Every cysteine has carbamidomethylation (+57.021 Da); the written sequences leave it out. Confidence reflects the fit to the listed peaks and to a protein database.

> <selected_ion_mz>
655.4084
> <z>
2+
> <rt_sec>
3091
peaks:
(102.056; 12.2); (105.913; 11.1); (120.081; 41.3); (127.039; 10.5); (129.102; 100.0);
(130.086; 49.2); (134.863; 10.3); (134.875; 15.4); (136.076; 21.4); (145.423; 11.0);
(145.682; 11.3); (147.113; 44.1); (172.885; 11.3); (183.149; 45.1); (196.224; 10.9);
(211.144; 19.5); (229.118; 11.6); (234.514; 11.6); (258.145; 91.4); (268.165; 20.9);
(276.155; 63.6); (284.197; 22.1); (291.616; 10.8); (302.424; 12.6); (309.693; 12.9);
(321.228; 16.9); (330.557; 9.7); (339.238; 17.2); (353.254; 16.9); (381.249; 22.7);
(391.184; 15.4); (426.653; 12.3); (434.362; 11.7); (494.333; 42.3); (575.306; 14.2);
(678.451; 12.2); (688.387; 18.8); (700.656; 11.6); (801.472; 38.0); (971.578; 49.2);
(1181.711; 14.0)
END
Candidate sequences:
1) KPLGLLIALDEK (confidence 99%)
Mods: none; Mass error: +0.4 ppm; Cleavages seen: 8 of 11; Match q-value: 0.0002; Taxon: Mus musculus; Measured neutral mass: 1308.802 Da
Matched peaks:
129.102 y1-H2O+
258.145 y2-H2O+
276.155 y2+
130.086 y1-NH3+
971.578 y9+
183.149 int. PL-CO
147.113 y1+
494.333 int. PLGLL
801.472 y7+
381.249 int. PLGL
284.197 int. LGL
268.165 int. PLG
211.144 int. PL
688.387 y6+
339.238 b3+
321.228 b3-H2O+
391.184 y3+
575.306 y5+
1181.711 y11+
102.056 imm(E)
229.118 int. LD

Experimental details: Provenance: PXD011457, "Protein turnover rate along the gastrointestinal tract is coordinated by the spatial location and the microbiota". The sample originates from Mus musculus. Enzyme: trypsin. Fragmentation mode: HCD.